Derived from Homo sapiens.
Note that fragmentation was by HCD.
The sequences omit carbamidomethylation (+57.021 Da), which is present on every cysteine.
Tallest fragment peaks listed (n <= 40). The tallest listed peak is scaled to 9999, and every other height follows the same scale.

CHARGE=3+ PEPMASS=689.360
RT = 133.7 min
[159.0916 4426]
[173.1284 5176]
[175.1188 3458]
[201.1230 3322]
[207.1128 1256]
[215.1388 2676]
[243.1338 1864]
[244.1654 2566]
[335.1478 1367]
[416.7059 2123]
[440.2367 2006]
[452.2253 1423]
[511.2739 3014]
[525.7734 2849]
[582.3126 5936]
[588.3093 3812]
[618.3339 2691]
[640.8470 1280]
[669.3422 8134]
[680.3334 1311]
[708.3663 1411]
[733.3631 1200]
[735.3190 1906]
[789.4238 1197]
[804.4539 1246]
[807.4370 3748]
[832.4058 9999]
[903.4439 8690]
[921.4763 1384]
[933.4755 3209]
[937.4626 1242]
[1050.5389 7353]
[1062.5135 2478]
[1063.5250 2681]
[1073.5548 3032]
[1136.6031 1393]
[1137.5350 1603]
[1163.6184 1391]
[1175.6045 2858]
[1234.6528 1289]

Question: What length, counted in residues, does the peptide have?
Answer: The peptide is 19 residues long.

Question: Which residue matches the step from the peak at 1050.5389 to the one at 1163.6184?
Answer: Peak-to-peak difference 113.0795; matches leucine or isoleucine (L/I), residue mass 113.0841.

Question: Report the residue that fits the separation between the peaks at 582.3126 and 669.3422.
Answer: The residue mass of serine (S) is 87.0320, which matches the gap of 87.0296.

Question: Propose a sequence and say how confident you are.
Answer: LLGHTDAVWGLAYSAAHQR
Match confidence: near certain
Other possibilities: -

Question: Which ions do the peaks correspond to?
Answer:
| m/z | ion |
|---|---|
| 159.09 | imm. W |
| 175.12 | y1 |
| 416.71 | y7++ |
| 440.24 | y3 |
| 452.23 | y8++ |
| 511.27 | y4 |
| 525.77 | b10++ |
| 582.31 | y5 |
| 669.34 | y6 |
| 708.37 | b7 |
| 789.42 | b8-H2O |
| 807.44 | b8 |
| 832.41 | y7 |
| 903.44 | y8 |
| 937.46 | b18-H2O++ |
| 1050.54 | b10 |
| 1073.55 | y10 |
| 1163.62 | b11 |
| 1234.65 | b12 |

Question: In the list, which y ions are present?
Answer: y1, y3, y4, y5, y6, y7, y8 and y10.